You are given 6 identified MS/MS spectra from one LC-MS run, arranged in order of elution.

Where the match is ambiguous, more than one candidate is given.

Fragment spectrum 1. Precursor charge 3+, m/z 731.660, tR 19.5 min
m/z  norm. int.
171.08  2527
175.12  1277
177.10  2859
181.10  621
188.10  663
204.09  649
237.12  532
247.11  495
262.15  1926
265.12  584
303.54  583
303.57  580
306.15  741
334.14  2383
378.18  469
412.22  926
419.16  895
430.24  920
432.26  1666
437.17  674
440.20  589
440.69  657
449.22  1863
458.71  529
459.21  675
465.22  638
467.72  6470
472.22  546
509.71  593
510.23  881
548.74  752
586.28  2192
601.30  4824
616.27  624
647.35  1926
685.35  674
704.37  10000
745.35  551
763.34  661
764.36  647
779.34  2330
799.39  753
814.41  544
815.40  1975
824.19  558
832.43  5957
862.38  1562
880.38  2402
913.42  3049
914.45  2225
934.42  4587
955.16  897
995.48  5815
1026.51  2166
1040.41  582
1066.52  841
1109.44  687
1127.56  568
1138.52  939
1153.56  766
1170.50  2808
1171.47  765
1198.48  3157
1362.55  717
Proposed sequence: ARDEGSYTC[Carbamidomethyl]SAYQGSQAVSR, firm
Labelled peaks: y1 at 175.12; y2 at 262.15; b5 2+ at 265.12; y4 at 432.26; int(EGSY) at 437.17; b8 2+ at 440.69; b4 at 472.22; b6 at 616.27; y6 at 647.35; y7 at 704.37; b7 at 779.34; y8-H2O at 814.41; y8-NH3 at 815.40; y8 at 832.43; b8-H2O at 862.38; b8 at 880.38; y9 at 995.48; b9 at 1040.41; y10 at 1066.52; b10-H2O at 1109.44; y11 at 1153.56; b11 at 1198.48

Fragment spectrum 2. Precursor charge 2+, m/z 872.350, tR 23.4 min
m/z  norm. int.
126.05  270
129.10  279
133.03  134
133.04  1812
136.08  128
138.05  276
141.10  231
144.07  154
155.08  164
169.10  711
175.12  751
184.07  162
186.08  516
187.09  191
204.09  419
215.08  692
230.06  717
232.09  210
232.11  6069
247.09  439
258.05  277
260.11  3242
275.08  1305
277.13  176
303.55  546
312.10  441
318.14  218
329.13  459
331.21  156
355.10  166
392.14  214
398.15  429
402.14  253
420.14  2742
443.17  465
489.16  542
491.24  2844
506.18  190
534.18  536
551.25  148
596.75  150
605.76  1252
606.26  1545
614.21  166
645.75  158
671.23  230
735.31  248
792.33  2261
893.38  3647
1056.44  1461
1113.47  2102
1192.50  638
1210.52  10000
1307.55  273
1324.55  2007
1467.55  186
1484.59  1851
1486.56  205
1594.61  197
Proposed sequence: C[Carbamidomethyl]VC[Carbamidomethyl]NPGYTGEDC[Carbamidomethyl]GVR, firm
Labelled peaks: a1 at 133.04; imm. Y at 136.08; int(PG) at 155.08; y1 at 175.12; a2 at 232.11; int(C[Carbamidomethyl]N-CO) at 247.09; b2 at 260.11; int(C[Carbamidomethyl]N) at 275.08; int(PGY) at 318.14; y3 at 331.21; a3 at 392.14; b3 at 420.14; y4 at 491.24; a4 at 506.18; b4 at 534.18; y11-H2O 2+ at 596.75; y11 2+ at 605.76; y5 at 606.26; b5-NH3 at 614.21; b6-NH3 at 671.23; y6 at 735.31; y7 at 792.33; y8 at 893.38; y9 at 1056.44; y10 at 1113.47; y11-H2O at 1192.50; y11 at 1210.52; y12-NH3 at 1307.55; y12 at 1324.55; y13-NH3 at 1467.55; y13 at 1484.59

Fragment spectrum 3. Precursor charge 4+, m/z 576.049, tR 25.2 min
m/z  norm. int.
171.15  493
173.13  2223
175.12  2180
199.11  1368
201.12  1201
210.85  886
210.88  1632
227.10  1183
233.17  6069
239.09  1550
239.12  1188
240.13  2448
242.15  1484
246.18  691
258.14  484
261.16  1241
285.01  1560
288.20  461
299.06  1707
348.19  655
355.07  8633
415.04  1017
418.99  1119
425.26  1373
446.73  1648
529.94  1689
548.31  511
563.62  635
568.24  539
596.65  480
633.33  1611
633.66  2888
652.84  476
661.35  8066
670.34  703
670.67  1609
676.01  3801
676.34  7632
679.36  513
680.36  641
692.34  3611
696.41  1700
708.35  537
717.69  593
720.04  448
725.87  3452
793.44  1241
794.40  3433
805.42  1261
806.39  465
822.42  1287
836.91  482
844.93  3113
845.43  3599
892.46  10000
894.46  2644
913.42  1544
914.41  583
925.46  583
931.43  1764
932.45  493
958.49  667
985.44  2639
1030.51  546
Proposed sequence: GSIQQVTHEPERQDSAIHLR, firm
Labelled peaks: y1 at 175.12; b3-H2O at 240.13; b3 at 258.14; y4-NH3 2+ at 261.16; y2 at 288.20; y3 at 425.26; y13 3+ at 529.94; y9 2+ at 548.31; y14 3+ at 563.62; y15 3+ at 596.65; y11-NH3 2+ at 652.84; y11 2+ at 661.35; y6 at 696.41; y12 2+ at 725.87; y13 2+ at 794.40; y14 2+ at 844.93; y14 2+ isotope at 845.43; y15 2+ at 894.46; y16 2+ at 958.49
Probably co-isolated: FISLGEAC[Carbamidomethyl]KK [z=2] - b3 at 348.19; y6 at 692.34; y7 at 805.42; y8 at 892.46

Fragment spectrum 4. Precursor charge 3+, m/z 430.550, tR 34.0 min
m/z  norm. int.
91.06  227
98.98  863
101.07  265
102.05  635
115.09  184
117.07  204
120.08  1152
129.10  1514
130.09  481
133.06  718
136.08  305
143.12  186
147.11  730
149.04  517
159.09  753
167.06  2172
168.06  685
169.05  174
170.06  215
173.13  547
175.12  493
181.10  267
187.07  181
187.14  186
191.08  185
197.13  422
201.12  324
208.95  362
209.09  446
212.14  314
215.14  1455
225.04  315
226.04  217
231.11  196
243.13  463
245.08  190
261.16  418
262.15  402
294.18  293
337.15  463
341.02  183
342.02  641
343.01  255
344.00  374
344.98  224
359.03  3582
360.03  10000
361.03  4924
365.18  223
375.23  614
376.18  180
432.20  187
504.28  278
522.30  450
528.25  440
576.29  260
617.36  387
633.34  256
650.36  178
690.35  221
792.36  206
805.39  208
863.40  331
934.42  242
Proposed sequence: IELEDWKDNK, good
Labelled peaks: imm. E at 102.05; y1-H2O at 129.10; y1-NH3 at 130.09; y1 at 147.11; imm. W at 159.09; a2 at 215.14; b2 at 243.13; y2 at 261.16; y3 at 376.18; y4 at 504.28; y5 at 690.35; y6 at 805.39; y7 at 934.42

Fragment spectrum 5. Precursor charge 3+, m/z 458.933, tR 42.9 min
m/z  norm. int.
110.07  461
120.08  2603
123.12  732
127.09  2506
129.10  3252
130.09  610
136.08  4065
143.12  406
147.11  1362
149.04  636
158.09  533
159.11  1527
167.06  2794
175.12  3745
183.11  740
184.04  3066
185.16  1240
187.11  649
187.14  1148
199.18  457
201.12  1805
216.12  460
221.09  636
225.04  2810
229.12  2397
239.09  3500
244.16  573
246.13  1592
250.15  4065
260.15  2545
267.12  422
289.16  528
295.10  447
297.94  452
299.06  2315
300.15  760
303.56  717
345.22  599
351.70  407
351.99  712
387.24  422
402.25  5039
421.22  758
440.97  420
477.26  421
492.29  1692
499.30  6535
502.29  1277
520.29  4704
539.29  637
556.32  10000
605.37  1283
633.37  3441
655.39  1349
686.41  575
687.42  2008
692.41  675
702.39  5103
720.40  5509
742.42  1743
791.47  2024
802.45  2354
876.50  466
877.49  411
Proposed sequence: RYTVLSVGPGGLR, firm
Labelled peaks: imm. Y at 136.08; y1-NH3 at 158.09; int(SV-CO) at 159.11; y1 at 175.12; int(TV-H2O) at 183.11; int(SV) at 187.11; int(TV) at 201.12; y5 2+ at 250.15; y3 at 345.22; b6-H2O 2+ at 351.70; y4 at 402.25; b3 at 421.22; a4 at 492.29; y5 at 499.30; b4 at 520.29; y6-NH3 at 539.29; y6 at 556.32; a5 at 605.37; b5 at 633.37; y7 at 655.39; a6 at 692.41; b6-H2O at 702.39; b6 at 720.40; y8 at 742.42; b8 at 876.50

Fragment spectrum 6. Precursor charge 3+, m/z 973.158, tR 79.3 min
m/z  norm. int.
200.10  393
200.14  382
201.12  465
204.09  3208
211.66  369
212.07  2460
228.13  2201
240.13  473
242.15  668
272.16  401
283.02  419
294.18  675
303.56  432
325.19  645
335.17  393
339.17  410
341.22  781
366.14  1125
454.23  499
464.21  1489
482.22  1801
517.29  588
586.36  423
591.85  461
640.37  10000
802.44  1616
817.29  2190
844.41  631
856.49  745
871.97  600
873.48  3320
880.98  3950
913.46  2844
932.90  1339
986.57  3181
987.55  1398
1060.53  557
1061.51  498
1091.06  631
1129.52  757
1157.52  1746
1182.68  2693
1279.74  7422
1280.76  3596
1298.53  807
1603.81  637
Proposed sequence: INLPPSTGC[Carbamidomethyl]GC[Carbamidomethyl]PPGTEPPVLASEVQALR, good
Labelled peaks: int(QA) at 200.10; a2 at 200.14; b2 at 228.13; int(LAS) at 272.16; int(PPV) at 294.18; int(NLP) at 325.19; b3 at 341.22; int(PPGTE) at 482.22; y5 at 586.36; y11 2+ at 591.85; y12 2+ at 640.37; y7 at 802.44; y17-H2O 2+ at 871.97; y8 at 873.48; y17 2+ at 880.98; y9 at 986.57; a11 at 1129.52; b11 at 1157.52; y11 at 1182.68; y12 at 1279.74

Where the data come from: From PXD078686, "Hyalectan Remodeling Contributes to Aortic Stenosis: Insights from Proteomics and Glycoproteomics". Organism: Homo sapiens. Sample details: material: aortic valve leaflet; extract: 4 M guanidine hydrochloride extract (core matrisome), deglycosylated. enzyme=trypsin. MS instrument: Q Exactive HF | fragmentation: HCD.